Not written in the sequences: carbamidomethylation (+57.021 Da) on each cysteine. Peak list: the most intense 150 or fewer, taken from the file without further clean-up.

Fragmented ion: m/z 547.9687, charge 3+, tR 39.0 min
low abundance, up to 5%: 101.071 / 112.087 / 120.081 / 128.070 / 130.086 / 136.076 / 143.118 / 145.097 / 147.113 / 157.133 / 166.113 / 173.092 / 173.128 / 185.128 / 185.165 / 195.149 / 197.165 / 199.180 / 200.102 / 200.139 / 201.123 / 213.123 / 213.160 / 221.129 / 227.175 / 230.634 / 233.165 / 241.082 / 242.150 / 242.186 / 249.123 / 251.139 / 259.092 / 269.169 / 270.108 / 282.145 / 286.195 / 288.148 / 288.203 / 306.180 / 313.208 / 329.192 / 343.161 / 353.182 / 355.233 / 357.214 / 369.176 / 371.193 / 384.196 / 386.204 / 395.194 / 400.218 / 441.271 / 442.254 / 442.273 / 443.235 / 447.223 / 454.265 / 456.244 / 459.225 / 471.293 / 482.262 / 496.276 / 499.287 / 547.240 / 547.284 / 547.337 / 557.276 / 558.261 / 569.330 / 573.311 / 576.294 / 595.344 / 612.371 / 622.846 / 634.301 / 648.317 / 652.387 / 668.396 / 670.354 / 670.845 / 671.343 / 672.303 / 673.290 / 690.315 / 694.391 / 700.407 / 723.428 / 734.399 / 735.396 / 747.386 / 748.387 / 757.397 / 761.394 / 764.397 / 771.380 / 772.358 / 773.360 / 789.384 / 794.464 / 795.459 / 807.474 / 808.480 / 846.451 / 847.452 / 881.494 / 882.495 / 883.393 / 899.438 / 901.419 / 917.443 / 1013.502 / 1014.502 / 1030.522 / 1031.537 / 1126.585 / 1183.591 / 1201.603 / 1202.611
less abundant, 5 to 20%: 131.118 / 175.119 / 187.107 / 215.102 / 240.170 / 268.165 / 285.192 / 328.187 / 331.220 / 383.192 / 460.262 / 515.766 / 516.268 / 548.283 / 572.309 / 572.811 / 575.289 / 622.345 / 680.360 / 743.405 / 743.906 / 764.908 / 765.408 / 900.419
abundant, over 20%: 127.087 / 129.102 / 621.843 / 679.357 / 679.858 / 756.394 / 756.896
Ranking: {"[+43.0058]-LKDVLLQVDDERR": 0.99}
PTMs: carbamylation on the N-terminus; Molecular formula: C69H120N22O24; Monoisotopic mass: 1640.8846 Da; Precursor error: -0.2 ppm; Backbone bonds with an ion: 12 of 12; Species: Homo sapiens; Measured neutral mass: 1640.884 Da
Fragment assignments:
m/z 101.071: imm(Q)
m/z 112.087: imm(R-NH3)
m/z 129.102: a_1
m/z 166.113: y_2²⁺
m/z 175.119: y_1
m/z 185.165: internal VL-CO
m/z 187.107: internal DV-CO
m/z 199.180: internal LL-CO
m/z 213.160: internal VL
m/z 215.102: internal DV
m/z 227.175: internal LL
m/z 230.634: y_3²⁺
m/z 242.150: internal LQ
m/z 268.165: b_2-NH3
m/z 269.169: b_2-NH3 M+1
m/z 285.192: b_2
m/z 286.195: b_2 M+1
m/z 288.148: y_4²⁺
m/z 313.208: y_2-H2O
m/z 328.187: internal DVL
m/z 329.192: internal DVL M+1
m/z 331.220: y_2
m/z 343.161: internal QVD
m/z 355.233: internal LLQ
m/z 383.192: b_3-NH3
m/z 384.196: b_3-NH3 M+1
m/z 395.194: y_6²⁺
m/z 400.218: b_3
m/z 441.271: internal DVLL
m/z 442.254: y_3-H2O
m/z 442.273: internal DVLL M+1
m/z 443.235: y_3-NH3
m/z 456.244: internal LQVD
m/z 459.225: y_7²⁺
m/z 460.262: y_3
m/z 471.293: a_4
m/z 482.262: b_4-NH3
m/z 499.287: b_4
m/z 515.766: y_8²⁺
m/z 516.268: y_8²⁺ M+1
m/z 557.276: y_4-H2O
m/z 558.261: y_4-NH3
m/z 572.309: y_9²⁺
m/z 572.811: y_9²⁺ M+1
m/z 573.311: y_9²⁺ M+2
m/z 575.289: y_4
m/z 576.294: y_4 M+1
m/z 595.344: b_5-NH3
m/z 612.371: b_5
m/z 621.843: y_10²⁺
m/z 622.345: y_10²⁺ M+1
m/z 622.846: y_10²⁺ M+2
m/z 670.354: y_11-H2O²⁺
m/z 670.845: y_11-NH3²⁺
m/z 671.343: y_11-NH3²⁺ M+1
m/z 672.303: y_5-H2O
m/z 673.290: y_5-NH3
m/z 679.357: y_11²⁺
m/z 679.858: y_11²⁺ M+1
m/z 680.360: y_11²⁺ M+2
m/z 690.315: y_5
m/z 734.399: b_12²⁺
m/z 743.405: y_12²⁺
m/z 743.906: y_12²⁺ M+1
m/z 771.380: y_6-H2O
m/z 772.358: y_6-NH3
m/z 773.360: y_6-NH3 M+1
m/z 789.384: y_6
m/z 899.438: y_7-H2O
m/z 900.419: y_7-NH3
m/z 901.419: y_7-NH3 M+1
m/z 917.443: y_7
m/z 1013.502: y_8-NH3
m/z 1014.502: y_8-NH3 M+1
m/z 1030.522: y_8
m/z 1126.585: y_9-NH3

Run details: Derived from Homo sapiens. Recorded for this sample: clinical group: histologically normal; time: adult; material: CD4+ T cells; extract: SDS-PAGE gel protein fractionation; method: gel fractionation, LTQ Orbitrap Velos; fraction: 39. enzyme=trypsin. Ions fragmented via HCD.